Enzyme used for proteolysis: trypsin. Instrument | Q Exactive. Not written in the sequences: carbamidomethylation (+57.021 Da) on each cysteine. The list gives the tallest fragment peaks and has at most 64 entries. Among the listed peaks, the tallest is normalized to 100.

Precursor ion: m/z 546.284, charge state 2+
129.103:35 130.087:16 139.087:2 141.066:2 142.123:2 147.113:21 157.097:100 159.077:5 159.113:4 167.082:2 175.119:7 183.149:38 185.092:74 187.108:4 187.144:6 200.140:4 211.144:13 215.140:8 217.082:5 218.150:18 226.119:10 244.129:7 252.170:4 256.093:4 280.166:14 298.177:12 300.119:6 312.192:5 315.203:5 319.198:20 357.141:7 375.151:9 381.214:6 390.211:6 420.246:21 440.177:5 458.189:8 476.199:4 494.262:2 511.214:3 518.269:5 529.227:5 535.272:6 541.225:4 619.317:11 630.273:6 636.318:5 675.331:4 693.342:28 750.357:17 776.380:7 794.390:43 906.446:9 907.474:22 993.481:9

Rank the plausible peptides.
SPLTGTDTTAK
Match confidence: confident, 99%

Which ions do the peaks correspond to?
[(129.103, "y_1-H2O"), (130.087, "y_1-NH3"), (141.066, "internal-TG-H2O"), (147.113, "y_1"), (157.097, "a_2"), (159.077, "internal-TG"), (167.082, "b_2-H2O"), (183.149, "internal-PL-CO"), (185.092, "b_2"), (187.144, "internal-LT-CO"), (200.140, "y_2-H2O"), (211.144, "internal-PL"), (215.140, "internal-LT"), (217.082, "internal-TD"), (218.150, "y_2"), (280.166, "b_3-H2O"), (298.177, "b_3"), (312.192, "internal-PLT"), (319.198, "y_3"), (375.151, "internal-TGTD"), (381.214, "b_4-H2O"), (420.246, "y_4"), (535.272, "y_5"), (636.318, "y_6"), (675.331, "y_7-H2O"), (693.342, "y_7"), (776.380, "y_8-H2O"), (794.390, "y_8"), (907.474, "y_9")]

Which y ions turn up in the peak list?
y1, y2, y3, y4, y5, y6, y7, y8 and y9.